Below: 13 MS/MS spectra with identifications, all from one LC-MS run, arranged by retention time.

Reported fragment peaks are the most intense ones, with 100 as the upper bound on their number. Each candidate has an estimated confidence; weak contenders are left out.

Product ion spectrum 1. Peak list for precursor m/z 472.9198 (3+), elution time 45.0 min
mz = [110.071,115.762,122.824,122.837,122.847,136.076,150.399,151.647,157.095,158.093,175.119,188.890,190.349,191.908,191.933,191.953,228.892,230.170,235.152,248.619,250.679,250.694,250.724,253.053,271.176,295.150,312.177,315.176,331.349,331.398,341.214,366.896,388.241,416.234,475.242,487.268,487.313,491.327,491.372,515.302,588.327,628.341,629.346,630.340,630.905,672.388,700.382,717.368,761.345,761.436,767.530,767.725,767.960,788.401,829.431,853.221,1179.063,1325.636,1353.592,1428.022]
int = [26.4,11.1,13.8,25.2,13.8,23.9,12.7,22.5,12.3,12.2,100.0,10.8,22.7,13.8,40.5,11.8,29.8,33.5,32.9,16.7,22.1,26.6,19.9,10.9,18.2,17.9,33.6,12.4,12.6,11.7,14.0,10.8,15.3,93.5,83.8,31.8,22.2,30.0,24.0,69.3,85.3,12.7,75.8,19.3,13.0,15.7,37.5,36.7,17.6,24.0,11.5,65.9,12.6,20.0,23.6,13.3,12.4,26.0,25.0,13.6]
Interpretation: [+229.1629]-GEVNAELYHR (0.99)
Explained intensity: 49%
Assigned peaks: {"110.071": "imm(H)", "136.076": "imm(Y)", "158.093": "y1-NH3", "175.119": "y1", "230.170": "cleaved tag", "295.150": "y2-NH3", "312.177": "y2", "388.241": "a2", "416.234": "b2", "475.242": "y3", "515.302": "b3", "588.327": "y4", "629.346": "b4", "672.388": "a5", "700.382": "b5", "717.368": "y5", "788.401": "y6", "829.431": "b6"}

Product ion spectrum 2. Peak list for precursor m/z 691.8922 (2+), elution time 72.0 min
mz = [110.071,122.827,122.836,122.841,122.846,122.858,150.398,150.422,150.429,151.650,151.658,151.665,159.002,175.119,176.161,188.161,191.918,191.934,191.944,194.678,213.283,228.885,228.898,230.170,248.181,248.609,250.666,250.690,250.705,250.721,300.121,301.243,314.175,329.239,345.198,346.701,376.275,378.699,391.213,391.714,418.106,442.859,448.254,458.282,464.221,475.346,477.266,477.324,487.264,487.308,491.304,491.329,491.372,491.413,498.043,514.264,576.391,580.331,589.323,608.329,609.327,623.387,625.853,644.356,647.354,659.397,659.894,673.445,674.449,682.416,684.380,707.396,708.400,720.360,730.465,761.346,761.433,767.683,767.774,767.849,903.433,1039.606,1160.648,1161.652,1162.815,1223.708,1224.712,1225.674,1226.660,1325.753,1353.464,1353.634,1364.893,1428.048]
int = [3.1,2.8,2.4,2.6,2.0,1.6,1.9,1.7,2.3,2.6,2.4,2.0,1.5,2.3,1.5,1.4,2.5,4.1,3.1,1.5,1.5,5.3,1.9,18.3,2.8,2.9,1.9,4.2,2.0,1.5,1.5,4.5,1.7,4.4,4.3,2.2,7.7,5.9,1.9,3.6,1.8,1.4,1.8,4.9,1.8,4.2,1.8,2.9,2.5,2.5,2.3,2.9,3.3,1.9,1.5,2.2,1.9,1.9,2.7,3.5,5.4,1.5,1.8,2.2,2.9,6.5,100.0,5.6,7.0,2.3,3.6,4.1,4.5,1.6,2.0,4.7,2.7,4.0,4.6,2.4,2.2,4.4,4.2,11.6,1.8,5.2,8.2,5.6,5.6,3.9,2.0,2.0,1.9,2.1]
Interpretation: [+229.1629]-VEMAM[+15.9949]TVK[+229.1629] (0.85); [+229.1629]-VEM[+15.9949]AMTVK[+229.1629] (0.05)
Positional isomers that this scan does not fully resolve.
Explained intensity: 37%
Species: Lacticaseibacillus rhamnosus
Assigned peaks, assuming the first: {"230.170": "cleaved tag", "301.243": "a1", "329.239": "b1", "376.275": "y1", "458.282": "b2", "475.346": "y2", "576.391": "y3", "589.323": "b3", "659.894": "precursor-CH4SO^2", "730.465": "y5-CH4SO"}

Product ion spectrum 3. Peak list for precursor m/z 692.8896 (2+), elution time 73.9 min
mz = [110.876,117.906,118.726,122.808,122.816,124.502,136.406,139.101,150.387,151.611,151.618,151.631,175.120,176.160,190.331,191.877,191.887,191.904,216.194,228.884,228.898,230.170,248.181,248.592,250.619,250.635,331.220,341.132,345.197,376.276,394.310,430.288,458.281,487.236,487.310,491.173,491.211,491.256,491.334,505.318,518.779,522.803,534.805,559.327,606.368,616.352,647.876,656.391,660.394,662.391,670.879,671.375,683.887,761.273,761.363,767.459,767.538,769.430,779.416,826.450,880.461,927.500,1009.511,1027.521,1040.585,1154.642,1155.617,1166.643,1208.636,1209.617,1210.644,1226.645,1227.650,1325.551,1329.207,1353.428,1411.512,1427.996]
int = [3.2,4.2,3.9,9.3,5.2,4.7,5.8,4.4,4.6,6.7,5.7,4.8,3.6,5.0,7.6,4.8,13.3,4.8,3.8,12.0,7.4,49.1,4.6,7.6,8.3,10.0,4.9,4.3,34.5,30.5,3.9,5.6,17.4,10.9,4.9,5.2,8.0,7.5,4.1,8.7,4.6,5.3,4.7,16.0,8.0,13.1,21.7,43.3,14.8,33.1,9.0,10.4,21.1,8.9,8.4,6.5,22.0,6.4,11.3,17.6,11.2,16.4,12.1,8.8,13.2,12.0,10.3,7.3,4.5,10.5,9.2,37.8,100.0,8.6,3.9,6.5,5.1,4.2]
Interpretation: [+229.1629]-DLTGYTEK[+229.1629] (0.99)
Explained intensity: 32%
Assigned peaks: {"230.170": "cleaved tag", "345.197": "b1", "376.276": "y1", "430.288": "a2", "458.281": "b2", "487.310": "y2-H2O", "505.318": "y2", "559.327": "b3", "606.368": "y3", "616.352": "b4", "683.887": "precursor-H2O^2", "769.430": "y4", "779.416": "b5", "826.450": "y5", "880.461": "b6", "927.500": "y6", "1009.511": "b7", "1040.585": "y7"}

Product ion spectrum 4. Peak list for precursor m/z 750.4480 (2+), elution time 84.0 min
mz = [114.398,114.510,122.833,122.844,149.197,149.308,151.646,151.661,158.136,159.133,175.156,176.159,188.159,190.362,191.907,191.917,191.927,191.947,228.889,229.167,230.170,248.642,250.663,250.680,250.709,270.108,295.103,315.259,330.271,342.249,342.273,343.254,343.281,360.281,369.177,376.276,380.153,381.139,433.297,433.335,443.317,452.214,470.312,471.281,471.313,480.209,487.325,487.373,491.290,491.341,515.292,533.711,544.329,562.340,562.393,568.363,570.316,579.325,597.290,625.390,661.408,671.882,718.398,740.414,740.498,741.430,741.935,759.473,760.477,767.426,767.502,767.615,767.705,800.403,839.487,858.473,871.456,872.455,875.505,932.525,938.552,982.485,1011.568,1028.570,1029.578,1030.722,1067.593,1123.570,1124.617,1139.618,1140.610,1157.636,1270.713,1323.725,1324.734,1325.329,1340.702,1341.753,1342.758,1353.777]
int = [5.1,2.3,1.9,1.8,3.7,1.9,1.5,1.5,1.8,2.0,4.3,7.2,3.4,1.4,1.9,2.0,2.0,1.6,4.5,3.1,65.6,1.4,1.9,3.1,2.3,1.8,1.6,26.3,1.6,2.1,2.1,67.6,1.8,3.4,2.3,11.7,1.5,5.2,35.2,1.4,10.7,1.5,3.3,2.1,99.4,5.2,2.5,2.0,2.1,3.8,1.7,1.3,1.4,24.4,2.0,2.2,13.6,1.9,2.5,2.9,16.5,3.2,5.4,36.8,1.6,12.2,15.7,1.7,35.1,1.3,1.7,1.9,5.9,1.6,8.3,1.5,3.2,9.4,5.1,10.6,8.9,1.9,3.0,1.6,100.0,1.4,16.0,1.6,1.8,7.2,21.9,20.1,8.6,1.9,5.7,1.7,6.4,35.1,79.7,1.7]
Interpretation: [+229.1629]-IQPGDVVEGK[+229.1629] (0.99)
Explained intensity: 69%
Assigned peaks: {"230.170": "cleaved tag", "270.108": "int. PGD", "315.259": "a1", "343.254": "b1", "369.177": "int. PGDV", "376.276": "y1", "433.297": "y2", "443.317": "a2", "471.313": "b2", "515.292": "y8^2", "544.329": "y3-H2O", "562.340": "y3", "568.363": "b3", "570.316": "y9-H2O^2", "579.325": "y9^2", "597.290": "int. PGDVVE", "625.390": "b4", "661.408": "y4", "740.414": "b5", "741.935": "precursor-NH3^2", "760.477": "y5", "839.487": "b6", "858.473": "y6-NH3", "875.505": "y6", "932.525": "y7", "938.552": "b7", "1011.568": "y8-H2O", "1029.578": "y8", "1067.593": "b8", "1124.617": "b9", "1139.618": "y9-H2O", "1140.610": "y9-NH3", "1157.636": "y9"}

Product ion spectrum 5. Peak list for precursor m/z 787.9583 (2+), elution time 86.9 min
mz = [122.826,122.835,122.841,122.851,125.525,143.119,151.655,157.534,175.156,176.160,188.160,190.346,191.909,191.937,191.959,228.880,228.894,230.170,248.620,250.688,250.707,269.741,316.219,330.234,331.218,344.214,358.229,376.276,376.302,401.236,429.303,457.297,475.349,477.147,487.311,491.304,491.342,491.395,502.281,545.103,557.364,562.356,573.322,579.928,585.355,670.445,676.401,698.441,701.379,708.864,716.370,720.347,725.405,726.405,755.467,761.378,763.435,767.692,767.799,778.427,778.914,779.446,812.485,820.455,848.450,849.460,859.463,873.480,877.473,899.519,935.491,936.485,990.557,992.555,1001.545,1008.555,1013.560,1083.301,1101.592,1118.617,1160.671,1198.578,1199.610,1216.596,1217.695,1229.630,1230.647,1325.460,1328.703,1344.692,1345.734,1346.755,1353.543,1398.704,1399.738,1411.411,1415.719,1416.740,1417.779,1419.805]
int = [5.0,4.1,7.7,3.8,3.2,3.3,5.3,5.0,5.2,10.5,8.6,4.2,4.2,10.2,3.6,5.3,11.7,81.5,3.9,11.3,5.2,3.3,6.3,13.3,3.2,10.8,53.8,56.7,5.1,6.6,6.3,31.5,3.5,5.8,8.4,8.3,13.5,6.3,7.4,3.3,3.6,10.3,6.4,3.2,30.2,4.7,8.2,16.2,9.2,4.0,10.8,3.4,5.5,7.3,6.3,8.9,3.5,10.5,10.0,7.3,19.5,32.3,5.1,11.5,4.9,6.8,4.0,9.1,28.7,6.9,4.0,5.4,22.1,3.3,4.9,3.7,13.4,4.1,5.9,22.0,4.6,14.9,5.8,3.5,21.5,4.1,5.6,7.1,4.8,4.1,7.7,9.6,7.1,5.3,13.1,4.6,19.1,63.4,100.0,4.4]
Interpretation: [+229.1629]-QVQLGGSNWK[+229.1629] (0.99)
Explained intensity: 43%
Assigned peaks: {"230.170": "cleaved tag", "330.234": "a1", "358.229": "b1", "376.276": "y1", "429.303": "a2", "457.297": "b2", "557.364": "a3", "562.356": "y2", "585.355": "b3", "670.445": "a4", "676.401": "y3", "698.441": "b4", "755.467": "b5", "763.435": "y4", "779.446": "precursor-NH3^2", "812.485": "b6", "820.455": "y5", "859.463": "y6-H2O", "877.473": "y6", "899.519": "b7", "990.557": "y7", "1013.560": "b8", "1101.592": "y8-NH3", "1118.617": "y8", "1217.695": "y9"}

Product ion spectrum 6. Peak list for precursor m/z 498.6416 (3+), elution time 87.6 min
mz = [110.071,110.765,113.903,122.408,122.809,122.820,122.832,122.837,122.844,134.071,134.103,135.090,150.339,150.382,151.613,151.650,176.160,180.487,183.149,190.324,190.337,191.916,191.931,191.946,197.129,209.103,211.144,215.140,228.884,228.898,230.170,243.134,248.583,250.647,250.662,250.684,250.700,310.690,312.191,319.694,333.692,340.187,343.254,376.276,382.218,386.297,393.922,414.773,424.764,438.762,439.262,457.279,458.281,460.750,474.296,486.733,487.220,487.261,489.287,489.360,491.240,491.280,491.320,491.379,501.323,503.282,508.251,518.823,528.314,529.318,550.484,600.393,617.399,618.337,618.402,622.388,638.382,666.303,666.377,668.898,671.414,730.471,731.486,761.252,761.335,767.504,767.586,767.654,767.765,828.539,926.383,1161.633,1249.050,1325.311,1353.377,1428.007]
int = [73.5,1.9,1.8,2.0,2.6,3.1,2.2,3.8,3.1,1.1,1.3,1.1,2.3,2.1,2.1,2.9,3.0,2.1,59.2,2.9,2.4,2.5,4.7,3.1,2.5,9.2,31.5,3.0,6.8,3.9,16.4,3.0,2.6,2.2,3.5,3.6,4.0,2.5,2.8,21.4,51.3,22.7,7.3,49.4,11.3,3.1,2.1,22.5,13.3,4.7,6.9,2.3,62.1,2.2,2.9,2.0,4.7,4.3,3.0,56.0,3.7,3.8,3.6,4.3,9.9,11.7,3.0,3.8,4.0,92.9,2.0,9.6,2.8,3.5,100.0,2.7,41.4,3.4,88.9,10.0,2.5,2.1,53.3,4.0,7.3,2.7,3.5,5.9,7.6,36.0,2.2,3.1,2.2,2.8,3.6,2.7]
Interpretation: [+229.1629]-LDAHPLEIK[+229.1629] (0.99)
Explained intensity: 79%
Assigned peaks: {"110.071": "imm(H)", "183.149": "int. PL-CO", "209.103": "int. AH", "211.144": "int. PL", "215.140": "int. LE-CO", "230.170": "cleaved tag", "243.134": "int. LE", "333.692": "b4^2", "340.187": "int. PLE", "343.254": "b1", "376.276": "y1", "382.218": "b5^2", "414.773": "y5^2", "438.762": "b6^2", "458.281": "b2", "474.296": "y6-H2O^2", "489.360": "y2", "501.323": "a3", "503.282": "b7^2", "518.823": "y7^2", "529.318": "b3", "600.393": "y3-H2O", "618.402": "y3", "638.382": "a4", "666.377": "b4", "731.486": "y4", "828.539": "y5"}

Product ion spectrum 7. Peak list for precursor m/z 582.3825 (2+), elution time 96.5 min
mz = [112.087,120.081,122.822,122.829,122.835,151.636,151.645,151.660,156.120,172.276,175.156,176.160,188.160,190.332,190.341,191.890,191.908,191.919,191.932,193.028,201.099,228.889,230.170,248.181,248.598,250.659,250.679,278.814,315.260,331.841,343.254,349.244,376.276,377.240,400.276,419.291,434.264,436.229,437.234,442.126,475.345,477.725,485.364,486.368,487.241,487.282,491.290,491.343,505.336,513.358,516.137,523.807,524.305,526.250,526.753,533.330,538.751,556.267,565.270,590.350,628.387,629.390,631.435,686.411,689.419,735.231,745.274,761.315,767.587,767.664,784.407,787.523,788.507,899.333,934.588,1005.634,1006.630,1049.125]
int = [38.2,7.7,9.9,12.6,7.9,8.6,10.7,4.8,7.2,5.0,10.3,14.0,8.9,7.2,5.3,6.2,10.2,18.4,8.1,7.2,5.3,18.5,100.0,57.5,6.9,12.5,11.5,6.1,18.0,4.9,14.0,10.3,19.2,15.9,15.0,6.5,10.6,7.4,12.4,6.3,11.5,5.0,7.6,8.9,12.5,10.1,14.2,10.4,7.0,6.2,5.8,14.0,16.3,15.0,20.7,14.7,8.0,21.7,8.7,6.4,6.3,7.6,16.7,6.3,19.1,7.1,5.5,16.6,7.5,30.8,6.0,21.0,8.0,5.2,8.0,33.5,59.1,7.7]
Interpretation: [+229.1629]-FGVGVVK[+229.1629] (0.99)
Explained intensity: 24%
Assigned peaks: {"120.081": "imm(F)", "230.170": "cleaved tag", "349.244": "a1", "376.276": "y1", "377.240": "b1", "434.264": "b2", "475.345": "y2", "505.336": "a3", "533.330": "b3", "590.350": "b4", "631.435": "y4", "689.419": "b5", "787.523": "y6"}

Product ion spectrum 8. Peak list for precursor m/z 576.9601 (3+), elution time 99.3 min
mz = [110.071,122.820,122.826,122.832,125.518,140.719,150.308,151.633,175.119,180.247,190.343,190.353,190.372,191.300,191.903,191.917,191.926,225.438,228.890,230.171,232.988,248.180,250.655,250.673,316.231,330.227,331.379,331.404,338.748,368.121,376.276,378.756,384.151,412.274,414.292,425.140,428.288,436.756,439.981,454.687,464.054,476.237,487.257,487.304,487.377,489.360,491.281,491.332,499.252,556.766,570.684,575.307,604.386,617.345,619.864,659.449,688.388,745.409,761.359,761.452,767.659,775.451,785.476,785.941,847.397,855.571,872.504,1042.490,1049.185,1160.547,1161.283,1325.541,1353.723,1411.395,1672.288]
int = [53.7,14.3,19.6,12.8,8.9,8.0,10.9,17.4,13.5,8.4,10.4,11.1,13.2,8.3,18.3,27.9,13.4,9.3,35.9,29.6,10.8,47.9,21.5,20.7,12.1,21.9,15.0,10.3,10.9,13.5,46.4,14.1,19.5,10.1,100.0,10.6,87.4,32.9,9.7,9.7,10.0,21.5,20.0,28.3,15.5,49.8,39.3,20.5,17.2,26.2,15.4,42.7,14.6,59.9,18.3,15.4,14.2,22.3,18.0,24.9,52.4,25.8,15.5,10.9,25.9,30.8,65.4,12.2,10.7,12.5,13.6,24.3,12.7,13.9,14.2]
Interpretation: [+229.1629]-MDVLGHDDPTMIR (0.99)
Explained intensity: 19%
Species: Lacticaseibacillus rhamnosus
Assigned peaks: {"110.071": "imm(H)", "175.119": "y1", "230.171": "cleaved tag", "476.237": "b2", "499.252": "b7^2", "556.766": "b8^2", "575.307": "b3", "617.345": "y5", "688.388": "b4", "745.409": "b5", "847.397": "y7"}

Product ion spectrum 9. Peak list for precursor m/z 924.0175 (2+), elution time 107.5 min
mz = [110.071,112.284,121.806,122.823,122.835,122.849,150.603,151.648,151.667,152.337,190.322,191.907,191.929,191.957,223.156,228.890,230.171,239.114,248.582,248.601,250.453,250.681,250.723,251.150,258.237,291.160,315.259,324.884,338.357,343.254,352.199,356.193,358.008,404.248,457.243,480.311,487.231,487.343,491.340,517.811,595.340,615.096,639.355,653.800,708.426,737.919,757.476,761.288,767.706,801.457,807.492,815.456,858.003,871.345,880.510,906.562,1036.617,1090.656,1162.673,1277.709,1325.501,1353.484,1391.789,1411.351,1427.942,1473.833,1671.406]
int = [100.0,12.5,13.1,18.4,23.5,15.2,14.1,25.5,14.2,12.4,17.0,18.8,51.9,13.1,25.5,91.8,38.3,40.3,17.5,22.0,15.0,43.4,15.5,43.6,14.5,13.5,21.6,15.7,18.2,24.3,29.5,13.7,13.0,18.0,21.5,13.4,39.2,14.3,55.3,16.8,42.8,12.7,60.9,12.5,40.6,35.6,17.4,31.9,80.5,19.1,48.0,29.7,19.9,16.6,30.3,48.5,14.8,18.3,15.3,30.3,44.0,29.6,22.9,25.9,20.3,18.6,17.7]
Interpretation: [+229.1629]-LHDLVVQQDITHLS (0.99)
Explained intensity: 33%
Assigned peaks: {"110.071": "imm(H)", "230.171": "cleaved tag", "315.259": "a1", "343.254": "b1", "352.199": "int. ITH", "356.193": "y3", "457.243": "y4", "480.311": "b2", "517.811": "b7^2", "595.340": "b3", "639.355": "b9^2", "708.426": "b4", "737.919": "b11-NH3^2", "807.492": "b5", "906.562": "b6", "1162.673": "b8", "1277.709": "b9", "1473.833": "b11-H2O"}

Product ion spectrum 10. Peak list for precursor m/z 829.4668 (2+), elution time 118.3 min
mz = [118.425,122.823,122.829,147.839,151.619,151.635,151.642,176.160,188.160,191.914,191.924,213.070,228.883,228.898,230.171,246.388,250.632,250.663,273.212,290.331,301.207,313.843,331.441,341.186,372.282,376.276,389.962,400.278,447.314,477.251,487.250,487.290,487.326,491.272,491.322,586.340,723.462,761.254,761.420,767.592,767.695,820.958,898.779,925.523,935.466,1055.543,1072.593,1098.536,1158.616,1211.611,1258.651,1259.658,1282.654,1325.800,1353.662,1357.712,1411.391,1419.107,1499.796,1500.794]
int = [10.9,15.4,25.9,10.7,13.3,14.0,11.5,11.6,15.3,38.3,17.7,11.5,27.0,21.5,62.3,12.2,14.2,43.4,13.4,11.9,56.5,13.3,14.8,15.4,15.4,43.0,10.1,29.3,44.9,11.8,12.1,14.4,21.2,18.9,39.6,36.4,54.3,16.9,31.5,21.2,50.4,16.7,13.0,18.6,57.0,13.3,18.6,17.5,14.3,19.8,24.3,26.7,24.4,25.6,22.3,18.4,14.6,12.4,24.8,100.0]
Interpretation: [+229.1629]-AVGEFSDYLAK[+229.1629] (0.99)
Explained intensity: 41%
Assigned peaks: {"230.171": "cleaved tag", "273.212": "a1", "301.207": "b1", "372.282": "a2", "376.276": "y1", "400.278": "b2", "447.314": "y2", "586.340": "b4", "723.462": "y4", "820.958": "precursor-NH3^2", "925.523": "y6", "935.466": "b7", "1072.593": "y7", "1098.536": "b8", "1211.611": "b9", "1258.651": "y9", "1259.658": "y9 M+1", "1282.654": "b10", "1357.712": "y10"}

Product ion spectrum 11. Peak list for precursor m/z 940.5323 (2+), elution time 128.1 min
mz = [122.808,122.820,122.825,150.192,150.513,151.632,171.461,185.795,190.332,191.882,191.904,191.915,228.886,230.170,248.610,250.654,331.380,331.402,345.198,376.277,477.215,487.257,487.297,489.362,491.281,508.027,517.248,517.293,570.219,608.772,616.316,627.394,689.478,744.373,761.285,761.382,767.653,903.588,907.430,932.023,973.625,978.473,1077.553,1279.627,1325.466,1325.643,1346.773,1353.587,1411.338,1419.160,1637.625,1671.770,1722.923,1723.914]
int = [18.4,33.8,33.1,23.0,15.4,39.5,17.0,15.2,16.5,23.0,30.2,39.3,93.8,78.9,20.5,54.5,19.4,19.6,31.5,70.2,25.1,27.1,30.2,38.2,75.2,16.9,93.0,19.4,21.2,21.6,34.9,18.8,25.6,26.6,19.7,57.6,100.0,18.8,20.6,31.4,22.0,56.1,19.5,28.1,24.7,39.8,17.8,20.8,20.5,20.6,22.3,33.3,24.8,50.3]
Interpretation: [+229.1629]-DGDVQYAVNSILK[+229.1629] (0.99)
Explained intensity: 30%
Species: Lacticaseibacillus rhamnosus
Assigned peaks: {"230.170": "cleaved tag", "345.198": "b1", "376.277": "y1", "489.362": "y2", "517.248": "b3", "616.316": "b4", "689.478": "y4", "744.373": "b5", "907.430": "b6", "932.023": "precursor-NH3^2", "973.625": "y7", "978.473": "b7", "1077.553": "b8"}

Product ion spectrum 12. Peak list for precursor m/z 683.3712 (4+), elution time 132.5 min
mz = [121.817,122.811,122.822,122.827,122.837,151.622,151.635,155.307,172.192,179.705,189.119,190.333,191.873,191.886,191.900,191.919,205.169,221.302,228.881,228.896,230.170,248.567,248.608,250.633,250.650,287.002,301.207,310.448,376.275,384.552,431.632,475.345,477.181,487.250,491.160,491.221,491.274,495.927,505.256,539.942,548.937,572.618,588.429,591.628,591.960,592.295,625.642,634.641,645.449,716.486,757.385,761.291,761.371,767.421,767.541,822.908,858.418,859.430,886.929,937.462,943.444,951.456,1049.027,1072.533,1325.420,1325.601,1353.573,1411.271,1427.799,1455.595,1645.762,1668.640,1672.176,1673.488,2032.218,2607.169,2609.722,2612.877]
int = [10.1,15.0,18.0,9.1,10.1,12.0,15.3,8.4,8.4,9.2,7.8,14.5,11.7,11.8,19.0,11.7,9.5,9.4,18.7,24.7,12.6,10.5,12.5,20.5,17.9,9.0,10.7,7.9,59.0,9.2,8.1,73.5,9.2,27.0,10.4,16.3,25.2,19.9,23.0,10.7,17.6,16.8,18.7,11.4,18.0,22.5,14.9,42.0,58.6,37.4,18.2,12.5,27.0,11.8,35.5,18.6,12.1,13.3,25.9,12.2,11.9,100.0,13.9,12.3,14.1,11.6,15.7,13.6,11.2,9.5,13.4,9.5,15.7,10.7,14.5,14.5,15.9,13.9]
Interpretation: [+229.1629]-AVLEGDRDHGSFMAGEIAGLVK[+229.1629] (0.99)
Explained intensity: 42%
Species: Lacticaseibacillus rhamnosus
Assigned peaks: {"230.170": "cleaved tag", "301.207": "b1", "376.275": "y1", "475.345": "y2", "505.256": "b12^3", "548.937": "b13^3", "572.618": "b14^3", "588.429": "y3", "591.628": "b15^3", "591.960": "b15^3 M+1", "592.295": "b15^3 M+2", "634.641": "b16^3", "645.449": "y4", "716.486": "y5", "757.385": "b12^2", "822.908": "b13^2", "858.418": "b14^2", "886.929": "b15^2", "951.456": "b16^2"}

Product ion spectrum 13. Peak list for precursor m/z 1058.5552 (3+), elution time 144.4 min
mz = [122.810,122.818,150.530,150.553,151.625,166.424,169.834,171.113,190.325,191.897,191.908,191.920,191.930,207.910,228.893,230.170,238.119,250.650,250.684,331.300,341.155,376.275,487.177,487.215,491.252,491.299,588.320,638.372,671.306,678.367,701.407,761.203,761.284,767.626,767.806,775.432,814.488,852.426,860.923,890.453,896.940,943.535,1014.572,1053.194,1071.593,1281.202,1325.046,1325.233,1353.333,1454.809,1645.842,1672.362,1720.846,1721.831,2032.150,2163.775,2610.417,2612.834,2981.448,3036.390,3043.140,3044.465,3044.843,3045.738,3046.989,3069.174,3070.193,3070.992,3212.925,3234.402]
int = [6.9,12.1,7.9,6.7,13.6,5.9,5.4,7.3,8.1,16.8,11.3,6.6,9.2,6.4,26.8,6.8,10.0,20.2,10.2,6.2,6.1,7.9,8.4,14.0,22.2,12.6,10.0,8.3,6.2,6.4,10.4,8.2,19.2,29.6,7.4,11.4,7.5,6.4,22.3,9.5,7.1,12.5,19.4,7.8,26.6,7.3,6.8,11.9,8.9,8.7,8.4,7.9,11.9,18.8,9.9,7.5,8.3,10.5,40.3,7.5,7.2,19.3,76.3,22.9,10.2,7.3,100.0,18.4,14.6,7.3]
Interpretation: [+229.1629]-QTEILEAGPTIAPEDASAFLDHFDK[+229.1629] (0.99)
Explained intensity: 18%
Species: Lacticaseibacillus rhamnosus
Assigned peaks: {"230.170": "cleaved tag", "376.275": "y1", "491.299": "y2", "588.320": "b3", "638.372": "y3", "701.407": "b4", "775.432": "y4", "814.488": "b5", "860.923": "y13^2", "890.453": "y5", "943.535": "b6", "1014.572": "b7", "1071.593": "b8", "1720.846": "y13"}

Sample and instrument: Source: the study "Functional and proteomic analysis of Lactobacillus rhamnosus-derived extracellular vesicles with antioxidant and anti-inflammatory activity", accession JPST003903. The biological source of the sample is Lacticaseibacillus rhamnosus. Experimental condition: strain: BS-Pro-8 (KCTC 15876BP); material: bacterial vesicles (extracellular vesicles and cell-derived vesicles, pooled); method: TMT 6-plex, nano-LC C18, Orbitrap Exploris 480; tmt channels: extracellular vesicles and cell-derived vesicles. Proteins were proteolysed with trypsin. Fragmentation technique: HCD.